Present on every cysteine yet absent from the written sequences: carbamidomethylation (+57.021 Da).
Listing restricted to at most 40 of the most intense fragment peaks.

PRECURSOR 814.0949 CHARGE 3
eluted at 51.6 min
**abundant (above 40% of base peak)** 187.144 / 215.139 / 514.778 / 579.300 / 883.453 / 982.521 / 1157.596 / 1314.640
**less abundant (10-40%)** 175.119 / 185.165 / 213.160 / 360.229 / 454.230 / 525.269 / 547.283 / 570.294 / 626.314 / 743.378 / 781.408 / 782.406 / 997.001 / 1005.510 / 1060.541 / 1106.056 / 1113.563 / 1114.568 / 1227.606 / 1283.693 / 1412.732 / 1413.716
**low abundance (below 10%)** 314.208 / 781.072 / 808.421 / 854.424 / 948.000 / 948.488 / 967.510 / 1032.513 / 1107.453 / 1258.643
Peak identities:
- y1, 175.119
- a2, 185.165
- b2, 213.160
- b3, 360.229
- y9 2+, 514.778
- y5, 547.283
- y10-H2O 2+, 570.294
- y10 2+, 579.300
- y19 3+, 743.378
- y20 3+, 781.072
- y20 3+ isotope, 781.408
- parent-NH3 3+, 808.421
- y17-NH3 2+, 997.001
- y17 2+, 1005.510
- y18-NH3 2+, 1032.513
- y19-NH3 2+, 1106.056
- y19 2+, 1114.568
- y10, 1157.596
- b11, 1283.693
- b12, 1412.732
Candidate: VLFAPNLAWRDEPLRDEVSGR
Estimated probability: 0.90
Next best: none close
Theoretical neutral mass: 2439.2659 Da; Mass error: -1.2 ppm; Intensity explained: 53%; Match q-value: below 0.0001; Species: Frankia alni; Residues the ladder does not order: P5-D11, P13-D16, E17-G20
Another precursor seems to contribute: TLVSNMVTGVTAGYSK [z=2] - b2 215.139, b3 314.208, y4 454.230, y5 525.269, y6 626.314, y8 782.406, y9 883.453, y10 982.521, y11 1113.563, y12 1227.606, y13 1314.640, y14 1413.716

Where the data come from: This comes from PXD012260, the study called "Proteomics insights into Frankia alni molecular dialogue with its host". Organism of origin: Frankia alni ACN14a. Sample conditions: strain: ACN14a. Proteolytic enzyme: trypsin. Measurements were performed with Q Exactive as the instrument.